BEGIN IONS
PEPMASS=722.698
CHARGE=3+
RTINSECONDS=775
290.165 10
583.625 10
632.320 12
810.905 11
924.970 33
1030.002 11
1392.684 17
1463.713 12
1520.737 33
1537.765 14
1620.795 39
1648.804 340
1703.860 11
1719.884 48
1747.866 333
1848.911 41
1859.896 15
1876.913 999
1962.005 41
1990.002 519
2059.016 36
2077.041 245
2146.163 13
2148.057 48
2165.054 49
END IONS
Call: TAGVHRIREQDEAGQVEISA (90%)
PTMs: none
Chemical formula: C89H148N30O33
Calculated monoisotopic mass: 2165.0825 Da
Explained intensity: 94%
Cleavages seen: 9 of 19
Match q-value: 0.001
Source protein: Hepatic and glial cell adhesion molecule (Hepacam, A0A8I6B3X3)
Residues: 399-418
Organism: Rattus norvegicus
Neutral mass: 2165.072 Da
Peak annotations: 290.165 [y3], 632.320 [b11 2+], 1030.002 [b19-H2O 2+], 1392.684 [b12], 1463.713 [b13], 1520.737 [b14], 1620.795 [a15], 1648.804 [b15], 1719.884 [a16], 1747.866 [b16], 1848.911 [a17], 1859.896 [b17-NH3], 1876.913 [b17], 1962.005 [a18], 1990.002 [b18], 2059.016 [b19-H2O], 2077.041 [b19]

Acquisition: This one is from Rattus norvegicus. Sample details: material: striatal slice releasate; extract: C18 microbead capture. These are peptides measured without any protease digest. The mass spectrometer used for acquisition was timsTOF Pro 2.